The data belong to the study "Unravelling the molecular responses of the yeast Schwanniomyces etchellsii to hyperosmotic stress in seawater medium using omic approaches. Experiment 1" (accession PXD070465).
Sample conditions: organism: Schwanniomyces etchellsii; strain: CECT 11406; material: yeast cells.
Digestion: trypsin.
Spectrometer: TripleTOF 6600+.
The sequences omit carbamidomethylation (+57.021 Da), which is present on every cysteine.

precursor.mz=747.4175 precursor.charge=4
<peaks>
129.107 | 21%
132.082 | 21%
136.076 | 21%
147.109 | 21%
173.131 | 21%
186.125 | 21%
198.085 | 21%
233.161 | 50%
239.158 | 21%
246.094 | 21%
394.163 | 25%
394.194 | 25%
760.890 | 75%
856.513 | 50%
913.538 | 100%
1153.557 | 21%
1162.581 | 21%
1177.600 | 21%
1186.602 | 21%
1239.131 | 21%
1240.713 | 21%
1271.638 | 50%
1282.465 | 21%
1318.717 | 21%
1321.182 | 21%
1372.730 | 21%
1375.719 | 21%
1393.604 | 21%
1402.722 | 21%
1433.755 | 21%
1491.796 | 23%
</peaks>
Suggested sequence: SGAGVIFTTEKNIDSLIDLVGQGNVLVVK (probable, 90%)
Elemental formula: C133H224N34O43; Mass error: +0.7 ppm; Intensity explained: 37%; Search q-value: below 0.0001; Stretches of unproven order: S1-I13, D18-V20, Q22-L26, V27-K29
Annotation:
| m/z | ion |
|---|---|
| 173.131 | y3^2 |
| 198.085 | b3-18 |
| 760.890 | b15^2 |
| 856.513 | y8 |
| 913.538 | y9 |
| 1240.713 | y12 |
| 1318.717 | b13 |
| 1433.755 | b14 |